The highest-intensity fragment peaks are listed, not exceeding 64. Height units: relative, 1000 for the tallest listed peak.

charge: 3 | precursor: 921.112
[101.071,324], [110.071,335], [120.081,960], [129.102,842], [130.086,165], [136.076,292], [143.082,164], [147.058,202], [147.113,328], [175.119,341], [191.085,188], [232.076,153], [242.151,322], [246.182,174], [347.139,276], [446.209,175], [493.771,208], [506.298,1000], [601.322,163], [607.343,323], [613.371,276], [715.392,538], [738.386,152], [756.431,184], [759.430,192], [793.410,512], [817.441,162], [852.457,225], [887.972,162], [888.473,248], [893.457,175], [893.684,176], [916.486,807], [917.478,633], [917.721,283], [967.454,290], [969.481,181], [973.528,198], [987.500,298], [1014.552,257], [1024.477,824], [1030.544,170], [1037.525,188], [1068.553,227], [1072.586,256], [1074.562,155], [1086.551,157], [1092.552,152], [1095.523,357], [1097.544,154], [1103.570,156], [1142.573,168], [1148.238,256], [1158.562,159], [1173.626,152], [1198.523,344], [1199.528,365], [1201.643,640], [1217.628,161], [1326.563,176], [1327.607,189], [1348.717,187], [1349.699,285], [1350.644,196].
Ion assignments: y4 (506.298); immonium F (120.081); y1-H2O (129.102); y9 (1024.477); b10 (1201.643); b6 (715.392); y7 (793.410); y11 isotope (1199.528); y10 (1095.523); y11 (1198.523); y1 (147.113); immonium Q (101.071); y5 (607.343); immonium Y (136.076); y8 (967.454); b3 (347.139); a2 (191.085); b11 (1348.717); b4 (446.209); y2 (246.182); y1-NH3 (130.086); b10(2+) (601.322); y21(2+) (1158.562); int GC(+71.04) (232.076)
Best hit: SMQVLRPLFEFSGACAGC(+71.04)GETPYVK (confidence 0.90)
Modifications: propionamide on C18; Backbone bonds with an ion: 14 of 24; Measured neutral mass: 2760.314 Da

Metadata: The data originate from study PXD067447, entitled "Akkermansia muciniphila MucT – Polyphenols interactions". The sample originates from Akkermansia muciniphila ATCC BAA-835. Sample conditions: strain: MucT (ATCC BAA-835); material: cells; medium: basal medium; treatment: vehicle control; time: 21 h. The protein sample was treated with trypsin for digestion. Acquired on Orbitrap Exploris 480 with HCD.